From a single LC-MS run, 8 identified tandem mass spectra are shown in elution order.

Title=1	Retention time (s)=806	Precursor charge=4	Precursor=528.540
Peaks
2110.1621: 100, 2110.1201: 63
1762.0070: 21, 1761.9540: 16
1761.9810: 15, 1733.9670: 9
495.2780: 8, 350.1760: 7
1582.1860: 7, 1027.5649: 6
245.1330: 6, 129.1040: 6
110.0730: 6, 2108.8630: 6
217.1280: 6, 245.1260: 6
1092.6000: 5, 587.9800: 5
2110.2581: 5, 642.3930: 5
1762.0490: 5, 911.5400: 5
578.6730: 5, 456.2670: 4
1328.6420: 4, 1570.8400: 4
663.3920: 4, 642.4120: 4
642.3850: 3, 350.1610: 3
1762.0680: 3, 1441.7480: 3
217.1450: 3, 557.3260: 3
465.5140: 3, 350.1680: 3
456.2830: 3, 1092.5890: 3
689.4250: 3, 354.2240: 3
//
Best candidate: GNRKTILEDEKRLAHPFS
Confidence: 90%
Modifications: none
Interpreted peaks:
110.07 immonium H
350.17 y3
456.27 b4
557.33 b5
1027.56 b9
1328.64 y11
1441.75 y12
1761.98 b15

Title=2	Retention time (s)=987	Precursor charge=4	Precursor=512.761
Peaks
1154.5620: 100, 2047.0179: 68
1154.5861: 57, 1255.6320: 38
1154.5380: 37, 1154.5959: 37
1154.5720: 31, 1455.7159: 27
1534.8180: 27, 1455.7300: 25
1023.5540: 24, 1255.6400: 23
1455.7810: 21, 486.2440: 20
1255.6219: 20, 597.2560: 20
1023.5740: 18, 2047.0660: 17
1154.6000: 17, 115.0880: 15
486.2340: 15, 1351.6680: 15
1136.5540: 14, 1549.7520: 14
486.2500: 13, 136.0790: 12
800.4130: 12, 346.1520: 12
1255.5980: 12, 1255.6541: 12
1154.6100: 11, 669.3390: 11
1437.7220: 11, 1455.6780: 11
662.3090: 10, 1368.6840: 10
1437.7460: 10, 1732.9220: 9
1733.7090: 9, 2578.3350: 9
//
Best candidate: AASSYLSLTPEQWKSHRS
Confidence: 90%
Modifications: none
Interpreted peaks:
115.09 a2
486.24 y4
662.31 b7-H2O
669.34 internal-PEQWK
800.41 y6
1136.55 y9-H2O
1154.57 y9
1255.62 y10
1351.67 y11-NH3
1368.68 y11
1437.72 y12-H2O
1455.73 y12

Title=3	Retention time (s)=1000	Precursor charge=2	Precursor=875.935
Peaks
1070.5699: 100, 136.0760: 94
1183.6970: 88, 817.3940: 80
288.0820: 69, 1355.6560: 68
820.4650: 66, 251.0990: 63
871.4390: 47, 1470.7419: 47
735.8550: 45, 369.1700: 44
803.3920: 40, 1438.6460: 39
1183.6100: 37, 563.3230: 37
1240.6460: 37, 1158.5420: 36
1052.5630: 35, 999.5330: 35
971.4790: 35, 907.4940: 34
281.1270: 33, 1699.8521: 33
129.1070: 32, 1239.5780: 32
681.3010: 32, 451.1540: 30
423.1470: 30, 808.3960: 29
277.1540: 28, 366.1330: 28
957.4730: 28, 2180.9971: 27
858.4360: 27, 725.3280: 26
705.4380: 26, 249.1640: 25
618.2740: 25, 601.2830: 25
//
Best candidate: IAKKTYDSYLGDDYV
Confidence: 99%
Modifications: none
Interpreted peaks:
136.08 immonium Y
288.08 internal-GDD
366.13 internal-YDS
681.30 y6
705.44 b6
735.86 b13++
808.40 b14-H2O++
817.39 b14++
820.47 b7
907.49 b8
1052.56 b9-H2O
1070.57 b9
1240.65 b11
1438.65 y12
1470.74 b13

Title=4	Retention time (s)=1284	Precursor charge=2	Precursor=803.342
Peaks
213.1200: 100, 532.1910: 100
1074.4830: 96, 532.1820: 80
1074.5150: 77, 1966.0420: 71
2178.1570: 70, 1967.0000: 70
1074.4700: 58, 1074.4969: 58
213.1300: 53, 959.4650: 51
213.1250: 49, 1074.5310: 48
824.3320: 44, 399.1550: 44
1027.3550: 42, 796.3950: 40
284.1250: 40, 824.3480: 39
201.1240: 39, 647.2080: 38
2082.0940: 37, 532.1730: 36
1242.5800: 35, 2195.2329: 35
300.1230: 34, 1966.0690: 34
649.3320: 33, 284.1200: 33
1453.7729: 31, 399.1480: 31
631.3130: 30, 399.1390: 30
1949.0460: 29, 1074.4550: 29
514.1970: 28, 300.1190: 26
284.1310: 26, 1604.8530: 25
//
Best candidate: IHPDSVFYDPADDD
Confidence: 90%
Modifications: none
Interpreted peaks:
284.13 internal-DPA
300.12 internal-PDS
399.15 internal-DPAD
532.19 y5
631.31 b6-H2O
647.21 y6
649.33 b6
796.40 b7
959.47 b8
1074.48 b9
1242.58 b11

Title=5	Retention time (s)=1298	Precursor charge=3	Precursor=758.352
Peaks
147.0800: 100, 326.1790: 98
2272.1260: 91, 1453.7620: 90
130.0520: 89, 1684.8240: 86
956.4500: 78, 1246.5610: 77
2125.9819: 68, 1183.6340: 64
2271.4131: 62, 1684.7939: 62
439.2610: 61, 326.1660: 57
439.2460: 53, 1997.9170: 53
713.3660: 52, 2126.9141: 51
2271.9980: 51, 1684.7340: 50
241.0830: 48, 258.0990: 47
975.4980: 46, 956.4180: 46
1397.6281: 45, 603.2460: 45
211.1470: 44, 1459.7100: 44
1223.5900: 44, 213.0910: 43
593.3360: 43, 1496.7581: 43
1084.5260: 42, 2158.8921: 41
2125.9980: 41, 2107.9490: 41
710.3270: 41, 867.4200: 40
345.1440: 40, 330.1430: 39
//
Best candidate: IPLDPVAGYKEPACDDPDTEQ
Confidence: 90%
Modifications: none
Interpreted peaks:
130.05 y1-NH3
211.15 b2
439.26 b4
1183.63 b11
1684.79 b16
1997.92 b19

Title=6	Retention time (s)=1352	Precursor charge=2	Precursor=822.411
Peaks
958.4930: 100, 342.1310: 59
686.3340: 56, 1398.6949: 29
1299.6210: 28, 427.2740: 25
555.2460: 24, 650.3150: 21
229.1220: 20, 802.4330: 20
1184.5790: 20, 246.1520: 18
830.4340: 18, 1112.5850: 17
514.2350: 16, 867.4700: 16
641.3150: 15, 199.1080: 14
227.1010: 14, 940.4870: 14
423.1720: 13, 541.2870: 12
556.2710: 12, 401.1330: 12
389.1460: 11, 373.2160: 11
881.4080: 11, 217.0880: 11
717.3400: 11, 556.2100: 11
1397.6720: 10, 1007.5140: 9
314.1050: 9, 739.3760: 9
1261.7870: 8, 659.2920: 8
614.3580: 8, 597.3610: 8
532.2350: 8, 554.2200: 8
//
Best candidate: SEDSIKGLQPEDVNL
Confidence: 99%
Modifications: none
Interpreted peaks:
217.09 b2
229.12 y2-NH3
246.15 y2
314.11 b3-H2O
342.13 internal-PED
401.13 b4-H2O
427.27 internal-KGLQ
532.24 b5
555.25 internal-PEDVN
641.32 b12-H2O++
650.32 b12++
686.33 y6
717.34 b7
802.43 a8
830.43 b8
940.49 b9-H2O
958.49 b9
1112.59 y10
1184.58 b11
1299.62 b12
1398.69 b13

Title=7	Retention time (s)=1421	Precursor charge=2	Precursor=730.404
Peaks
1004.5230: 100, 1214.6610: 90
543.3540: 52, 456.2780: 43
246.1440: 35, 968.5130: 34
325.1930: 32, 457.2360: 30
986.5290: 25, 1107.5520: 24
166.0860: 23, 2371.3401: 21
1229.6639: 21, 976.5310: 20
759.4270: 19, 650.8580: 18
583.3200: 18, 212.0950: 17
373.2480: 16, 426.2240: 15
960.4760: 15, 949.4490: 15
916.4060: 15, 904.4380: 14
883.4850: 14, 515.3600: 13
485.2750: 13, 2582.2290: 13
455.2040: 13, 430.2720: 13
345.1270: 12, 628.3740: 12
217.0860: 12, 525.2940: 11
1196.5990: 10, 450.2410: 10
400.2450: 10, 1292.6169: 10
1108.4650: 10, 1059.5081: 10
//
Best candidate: KSTLITDGSTPINL
Confidence: 90%
Modifications: none
Interpreted peaks:
246.14 y2
430.27 b4
456.28 y4
543.35 b5
759.43 b7
976.53 a10
986.53 b10-H2O
1004.52 b10
1214.66 b12

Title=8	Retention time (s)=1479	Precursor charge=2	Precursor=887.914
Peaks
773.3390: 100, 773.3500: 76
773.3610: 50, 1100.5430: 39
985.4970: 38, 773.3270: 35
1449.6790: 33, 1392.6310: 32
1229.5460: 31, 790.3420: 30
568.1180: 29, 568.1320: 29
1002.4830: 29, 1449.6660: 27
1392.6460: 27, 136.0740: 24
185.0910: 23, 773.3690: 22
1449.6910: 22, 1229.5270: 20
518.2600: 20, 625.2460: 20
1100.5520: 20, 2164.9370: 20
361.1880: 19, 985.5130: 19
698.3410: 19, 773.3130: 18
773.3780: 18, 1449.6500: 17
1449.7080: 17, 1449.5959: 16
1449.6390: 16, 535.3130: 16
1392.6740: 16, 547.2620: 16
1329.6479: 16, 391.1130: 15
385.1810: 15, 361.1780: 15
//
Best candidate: DPLGYEDVIPEADREG
Confidence: 90%
Modifications: none
Interpreted peaks:
136.07 immonium Y
185.09 a2
361.19 y3
773.34 y7
773.36 y14-NH3++
985.50 y9
1002.48 b9
1100.54 y10
1229.55 y11
1392.63 y12
1449.65 y13

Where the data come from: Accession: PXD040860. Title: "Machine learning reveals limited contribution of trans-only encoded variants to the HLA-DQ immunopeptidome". Biological source: Homo sapiens. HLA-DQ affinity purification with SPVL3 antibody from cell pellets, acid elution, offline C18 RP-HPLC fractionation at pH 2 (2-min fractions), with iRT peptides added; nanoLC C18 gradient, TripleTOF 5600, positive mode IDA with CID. No enzymatic digestion preceded the measurement of these peptides. The peptides were measured on TripleTOF 5600.